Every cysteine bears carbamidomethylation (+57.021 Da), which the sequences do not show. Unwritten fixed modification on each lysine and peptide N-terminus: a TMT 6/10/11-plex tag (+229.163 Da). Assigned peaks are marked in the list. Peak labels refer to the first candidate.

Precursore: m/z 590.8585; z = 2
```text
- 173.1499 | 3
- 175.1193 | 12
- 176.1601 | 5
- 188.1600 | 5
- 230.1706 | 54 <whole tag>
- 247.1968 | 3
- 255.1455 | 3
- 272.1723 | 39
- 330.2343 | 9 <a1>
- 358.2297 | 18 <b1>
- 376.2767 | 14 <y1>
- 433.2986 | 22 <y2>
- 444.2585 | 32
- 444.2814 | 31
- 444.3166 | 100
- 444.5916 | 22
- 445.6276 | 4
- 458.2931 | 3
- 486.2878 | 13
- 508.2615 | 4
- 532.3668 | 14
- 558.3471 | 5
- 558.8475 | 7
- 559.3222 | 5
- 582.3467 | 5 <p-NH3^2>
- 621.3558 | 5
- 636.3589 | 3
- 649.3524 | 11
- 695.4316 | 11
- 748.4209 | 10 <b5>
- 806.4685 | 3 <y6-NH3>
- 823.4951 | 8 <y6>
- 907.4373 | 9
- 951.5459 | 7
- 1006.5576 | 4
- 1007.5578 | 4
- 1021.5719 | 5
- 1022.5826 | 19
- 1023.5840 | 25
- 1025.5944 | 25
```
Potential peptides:
- QSVFGGK [85%]
PTMs: only the fixed ones
Chemical formula: C48[13C]8H91N11[15N]2O14
Error: +0.6 ppm
Protein: Amyloid protein-binding protein 2 (Appbp2, A5HK05)

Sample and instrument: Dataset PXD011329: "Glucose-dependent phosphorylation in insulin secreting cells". Source species: Rattus norvegicus. Conditions of this sample: strain: INS-1E; material: cell lysate; medium: Krebs-Ringer bicarbonate HEPES buffer; multiplexed conditions: high glucose 16.7 mM and low glucose 2.5 mM at 5, 30 and 60 min. Digestion was done with trypsin. MS used: LTQ Orbitrap Elite.